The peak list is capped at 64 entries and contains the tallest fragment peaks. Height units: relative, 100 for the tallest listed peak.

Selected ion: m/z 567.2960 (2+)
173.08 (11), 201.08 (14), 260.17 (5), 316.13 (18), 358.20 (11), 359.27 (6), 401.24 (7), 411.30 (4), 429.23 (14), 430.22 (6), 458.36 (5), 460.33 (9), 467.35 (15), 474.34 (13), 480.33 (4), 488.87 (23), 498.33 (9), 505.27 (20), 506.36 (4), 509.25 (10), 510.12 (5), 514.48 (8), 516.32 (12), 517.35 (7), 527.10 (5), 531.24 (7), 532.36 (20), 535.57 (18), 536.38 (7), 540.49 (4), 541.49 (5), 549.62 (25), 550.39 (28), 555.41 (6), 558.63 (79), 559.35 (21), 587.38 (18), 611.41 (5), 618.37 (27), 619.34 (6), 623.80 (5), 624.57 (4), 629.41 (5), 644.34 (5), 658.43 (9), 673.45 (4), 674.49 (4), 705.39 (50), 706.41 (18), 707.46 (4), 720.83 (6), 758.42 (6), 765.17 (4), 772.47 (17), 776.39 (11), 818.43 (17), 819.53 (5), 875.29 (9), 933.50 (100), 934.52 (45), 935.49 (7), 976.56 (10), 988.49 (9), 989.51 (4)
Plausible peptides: {"TVDLSLM(ox)NPK": "99%"}
Modified residues: oxidation on M7
Calculated monoisotopic mass: 1132.5798 Da
Precursor mass error: -2.1 ppm
Intensity explained: 58%
Cleavages seen: 6 of 9
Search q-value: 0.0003
Measured neutral mass: 1132.577 Da
Residues the ladder does not order: T1-V2, N8-K10
Peak assignments:
- 173.08: a2
- 201.08: b2
- 316.13: b3
- 358.20: y3
- 401.24: a4
- 411.30: b4-18
- 429.23: b4
- 467.35: y8^2
- 498.33: b5-18
- 505.27: y4
- 506.36: y4 M+1
- 516.32: b5
- 558.63: parent-18^2
- 611.41: b6-18
- 618.37: y5
- 619.34: y5 M+1
- 629.41: b6
- 705.39: y6
- 706.41: y6 M+1
- 758.42: b7-18
- 776.39: b7
- 818.43: y7
- 819.53: y7 M+1
- 933.50: y8
- 934.52: y8 M+1

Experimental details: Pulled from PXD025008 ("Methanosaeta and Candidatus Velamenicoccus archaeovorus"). Recorded for this sample: run type: fraction series; organism: Methanosaeta and Candidatus Velamenicoccus archaeovorus (enrichment culture); material: cells; medium: methanogenic medium with limonene as carbon source; fraction: gel slice 02. Digestion: trypsin. The peptide ions were fragmented by CID; the mass spectrometer was LTQ Orbitrap Velos. Fragment m/z values are accurate only to about 0.5.